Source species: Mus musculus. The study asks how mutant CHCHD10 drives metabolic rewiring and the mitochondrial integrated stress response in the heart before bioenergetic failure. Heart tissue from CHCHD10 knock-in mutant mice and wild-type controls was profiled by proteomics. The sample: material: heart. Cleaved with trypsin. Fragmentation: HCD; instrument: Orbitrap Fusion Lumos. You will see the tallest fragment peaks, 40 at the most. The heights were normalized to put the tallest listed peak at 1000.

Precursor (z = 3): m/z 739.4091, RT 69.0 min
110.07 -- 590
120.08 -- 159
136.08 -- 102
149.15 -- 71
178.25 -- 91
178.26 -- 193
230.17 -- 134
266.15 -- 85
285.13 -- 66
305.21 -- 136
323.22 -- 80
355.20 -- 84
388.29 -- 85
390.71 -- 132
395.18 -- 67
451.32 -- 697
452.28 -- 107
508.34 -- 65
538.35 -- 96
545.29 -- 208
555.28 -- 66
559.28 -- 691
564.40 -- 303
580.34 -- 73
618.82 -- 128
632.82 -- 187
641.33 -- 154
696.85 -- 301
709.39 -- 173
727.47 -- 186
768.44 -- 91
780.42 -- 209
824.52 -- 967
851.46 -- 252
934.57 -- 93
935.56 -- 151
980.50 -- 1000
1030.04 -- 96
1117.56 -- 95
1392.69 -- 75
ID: [TMTpro]-FQEAAEHFQPYIK[TMTpro] (confidence 99%)
Modifications: a TMTpro tag on the N-terminus and a TMTpro tag on K13
Calculated mass: 2215.1923 Da
Mass error: +5.9 ppm
Cleavages seen: 12 of 12
Peptide ends: one end was not made by the enzyme
Fragment matches: imm H at 110.07, imm F at 120.08, imm Y at 136.08, internal HF at 285.13, cleaved tag at 305.21, y1 at 451.32, b1 at 452.28, b7²⁺ at 559.28, y2 at 564.40, b2 at 580.34, b8²⁺ at 632.82, b9²⁺ at 696.85, b3 at 709.39, y3 at 727.47, b4 at 780.42, y4 at 824.52, b5 at 851.46, y5-NH3 at 935.56, b6 at 980.50, b7 at 1117.56, b9 at 1392.69